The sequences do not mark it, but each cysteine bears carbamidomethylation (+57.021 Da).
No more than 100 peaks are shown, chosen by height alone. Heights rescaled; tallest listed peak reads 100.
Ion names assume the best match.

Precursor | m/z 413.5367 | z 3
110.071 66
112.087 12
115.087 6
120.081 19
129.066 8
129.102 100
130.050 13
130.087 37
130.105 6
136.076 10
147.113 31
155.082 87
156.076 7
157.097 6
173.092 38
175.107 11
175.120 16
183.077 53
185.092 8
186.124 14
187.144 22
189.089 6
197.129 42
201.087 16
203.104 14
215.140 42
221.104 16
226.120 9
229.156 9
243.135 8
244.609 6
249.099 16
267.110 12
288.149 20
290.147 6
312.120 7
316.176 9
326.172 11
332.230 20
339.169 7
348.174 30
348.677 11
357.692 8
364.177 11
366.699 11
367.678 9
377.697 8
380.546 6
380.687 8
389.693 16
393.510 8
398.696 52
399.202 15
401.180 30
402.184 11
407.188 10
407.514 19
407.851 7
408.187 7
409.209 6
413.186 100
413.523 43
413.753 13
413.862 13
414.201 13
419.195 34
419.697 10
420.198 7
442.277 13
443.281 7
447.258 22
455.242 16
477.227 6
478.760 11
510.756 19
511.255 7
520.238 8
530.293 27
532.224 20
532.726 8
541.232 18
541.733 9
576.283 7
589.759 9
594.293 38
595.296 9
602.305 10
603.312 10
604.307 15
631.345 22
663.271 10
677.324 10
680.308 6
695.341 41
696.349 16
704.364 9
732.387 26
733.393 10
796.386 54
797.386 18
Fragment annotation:
129.102	y1-H2O+
796.386	y7+
183.077	b2-H2O+
398.696	y7++
695.341	y6+
173.092	a2+
594.293	y5+
130.087	y1-NH3+
147.113	y1+
348.174	y6++
530.293	y5-CH4SO+
732.387	y7-CH4SO+
631.345	y6-CH4SO+
447.258	y4+
332.230	y3+
510.756	y9-H2O++
797.386	y7+ M+1
455.242	y8++
696.349	y6+ M+1
201.087	b2+
389.693	y7-H2O++
399.202	y7++ M+1
348.677	y6++ M+1
366.699	y7-CH4SO++
677.324	y6-H2O+
733.393	y7-CH4SO+ M+1
316.176	y6-CH4SO++
595.296	y5+ M+1
576.283	y5-H2O+
312.120	b3-H2O+
339.169	y6-H2O++
511.255	y9-H2O++ M+1
130.105	y1-H2O+ M+1
Call: EAEITTM(ox)DGKK
Estimated confidence: 0.99
Modified residues: oxidation on M7
Chemical formula: C50H87N13O21S
Share of listed intensity explained: 43%
Backbone bonds with an ion: 8 of 10
Protein: Fatty acid-binding protein 10-A, liver basic (fabp10a, Q9I8L5)
Organism: Danio rerio

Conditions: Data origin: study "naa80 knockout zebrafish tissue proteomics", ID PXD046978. The sample material stems from Danio rerio. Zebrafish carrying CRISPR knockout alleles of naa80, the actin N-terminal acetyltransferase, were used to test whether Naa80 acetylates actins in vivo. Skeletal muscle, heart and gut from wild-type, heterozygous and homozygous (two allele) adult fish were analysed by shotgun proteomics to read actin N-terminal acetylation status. Sample details: material: gut; genotype: wild type. The sample was digested using trypsin. Acquisition details: instrument Orbitrap Exploris 480, fragmentation HCD.